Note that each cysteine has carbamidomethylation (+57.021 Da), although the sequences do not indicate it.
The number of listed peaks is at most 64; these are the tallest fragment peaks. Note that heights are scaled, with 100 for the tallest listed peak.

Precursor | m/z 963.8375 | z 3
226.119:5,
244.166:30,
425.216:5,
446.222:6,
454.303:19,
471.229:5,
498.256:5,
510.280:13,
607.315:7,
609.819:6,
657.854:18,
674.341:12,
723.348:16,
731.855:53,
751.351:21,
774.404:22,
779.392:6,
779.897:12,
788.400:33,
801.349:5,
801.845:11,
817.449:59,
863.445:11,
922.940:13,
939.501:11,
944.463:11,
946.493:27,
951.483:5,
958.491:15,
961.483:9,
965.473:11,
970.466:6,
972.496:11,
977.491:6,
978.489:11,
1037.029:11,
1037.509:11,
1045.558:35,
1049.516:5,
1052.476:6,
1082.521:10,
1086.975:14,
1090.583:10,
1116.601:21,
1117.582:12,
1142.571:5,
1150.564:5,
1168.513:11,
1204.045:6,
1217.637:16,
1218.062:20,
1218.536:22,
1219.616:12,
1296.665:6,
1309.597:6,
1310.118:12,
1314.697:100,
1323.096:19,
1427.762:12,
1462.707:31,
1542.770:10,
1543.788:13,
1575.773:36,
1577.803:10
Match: (pyro)-QRNKPQQNLQEDLPTAVEPLMEVTK
Confidence in the match: probable, 90%
Modified residues: cyclisation to pyroglutamate on the N-terminus
Theoretical neutral mass: 2888.4702 Da
Mass error: +7.1 ppm
Bond coverage: 14 of 24
From protein: PHD finger protein 3 (PHF3, Q92576)
Residues: 1409-1433
Species: Homo sapiens
Precursor neutral mass: 2888.491 Da
Annotated peaks:
| m/z | ion |
|---|---|
| 607.315 | y5 |
| 817.449 | y7 +PL |
| 946.493 | y8 +E |
| 1045.558 | y9 +V |
| 1116.601 | y10 +A |
| 1217.637 | y11 +T |
| 1314.697 | y12 +P |
| 657.854 | y12^2+ |
| 1427.762 | y13 +L |
| 510.280 | b4 |
| 863.445 | b7 +PQQ |
| 977.491 | b8 +N |
| 1090.583 | b9 +L |
| 609.819 | b10^2+ +Q |
| 674.341 | b11^2+ +E |
| 1462.707 | b12 +D |
| 731.855 | b12^2+ |
| 1575.773 | b13 +L |
| 788.400 | b13^2+ |
| 972.496 | b17^2+ |
| 1037.029 | b18^2+ +E |
| 1296.665 | y12-H2O |
| 723.348 | b12-NH3^2+ |
| 779.392 | b13-H2O^2+ |
| 779.897 | b13-NH3^2+ |
| 226.119 | internal PQ |
| 471.229 | internal EPLM |
| 498.256 | internal PTAVE |

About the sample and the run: This sample is of Homo sapiens origin. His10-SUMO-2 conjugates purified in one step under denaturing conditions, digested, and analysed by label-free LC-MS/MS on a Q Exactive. Recorded for this sample: strain: U2OS; treatment: hydroxyurea; time: 24 h; extract: His10-SUMO-2 conjugate purification (denaturing). The proteins were cleaved with trypsin. Fragmented using HCD.